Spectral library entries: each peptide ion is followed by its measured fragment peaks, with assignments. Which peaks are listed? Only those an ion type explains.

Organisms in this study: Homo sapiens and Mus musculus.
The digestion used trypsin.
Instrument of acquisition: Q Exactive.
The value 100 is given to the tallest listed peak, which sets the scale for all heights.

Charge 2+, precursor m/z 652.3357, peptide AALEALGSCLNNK
102.055/14 = imm E
115.087/15 = a2
129.102/37 = y1-H2O
143.081/26 = b2
147.112/10 = y1
256.165/43 = b3
261.155/18 = y2
314.170/42 = int. ALE
357.212/11 = a4
367.196/9 = b4-H2O
375.197/24 = y3
385.207/29 = b4
428.250/13 = a5
456.244/27 = b5
591.292/9 = y5
678.322/19 = y6
735.344/100 = y7
848.427/51 = y8
919.464/50 = y9
1048.507/28 = y10
Assignment confidence: very strong

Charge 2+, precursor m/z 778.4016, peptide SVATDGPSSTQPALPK
129.102/39 = y1-H2O
159.113/38 = a2
187.107/44 = b2
226.155/14 = y2-H2O
244.165/100 = y2
258.144/24 = b3
525.338/36 = y5
769.388/17 = parent-H2O²⁺
841.480/18 = y8
1082.582/32 = y11
1197.619/21 = y12
Assignment confidence: very strong